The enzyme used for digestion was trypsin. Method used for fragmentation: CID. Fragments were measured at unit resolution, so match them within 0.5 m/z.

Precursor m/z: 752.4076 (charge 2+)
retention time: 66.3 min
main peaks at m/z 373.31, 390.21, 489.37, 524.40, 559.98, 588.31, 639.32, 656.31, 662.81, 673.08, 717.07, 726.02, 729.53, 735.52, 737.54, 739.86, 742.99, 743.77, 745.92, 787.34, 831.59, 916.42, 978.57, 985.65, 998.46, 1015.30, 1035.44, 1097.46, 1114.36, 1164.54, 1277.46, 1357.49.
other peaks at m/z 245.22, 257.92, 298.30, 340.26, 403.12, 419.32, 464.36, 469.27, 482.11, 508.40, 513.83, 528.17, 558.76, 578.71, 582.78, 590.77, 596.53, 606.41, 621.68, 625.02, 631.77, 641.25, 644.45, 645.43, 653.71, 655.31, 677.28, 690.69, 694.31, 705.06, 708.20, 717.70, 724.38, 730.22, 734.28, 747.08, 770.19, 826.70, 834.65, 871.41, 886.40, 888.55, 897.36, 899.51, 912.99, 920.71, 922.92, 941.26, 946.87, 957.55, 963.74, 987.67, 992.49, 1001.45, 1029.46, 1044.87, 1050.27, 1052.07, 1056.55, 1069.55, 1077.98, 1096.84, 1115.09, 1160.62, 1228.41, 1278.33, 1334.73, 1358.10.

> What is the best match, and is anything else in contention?
LILEGFNEVVNEK
P(correct): 0.99

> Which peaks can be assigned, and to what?
  390.21 y3
  489.37 y4
  588.31 y5
  717.07 y6
  831.59 y7
  978.57 y8
  1035.44 y9
  1164.54 y10
  582.78 y10²⁺
  1277.46 y11
  639.32 y11²⁺
  340.26 b3
  469.27 b4
  673.08 b6
  787.34 b7
  916.42 b8
  1015.30 b9
  1114.36 b10
  1357.49 b12
  655.31 b6-H2O
  770.19 b7-NH3
  899.51 b8-NH3
  998.46 b9-NH3
  1097.46 b10-NH3
  743.77 precursor-H2O²⁺
  1278.33 y11 M+1

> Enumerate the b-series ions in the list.
b3, b4, b6, b7, b8, b9, b10 and b12.

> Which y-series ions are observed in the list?
y3, y4, y5, y6, y7, y8, y9, y10 and y11.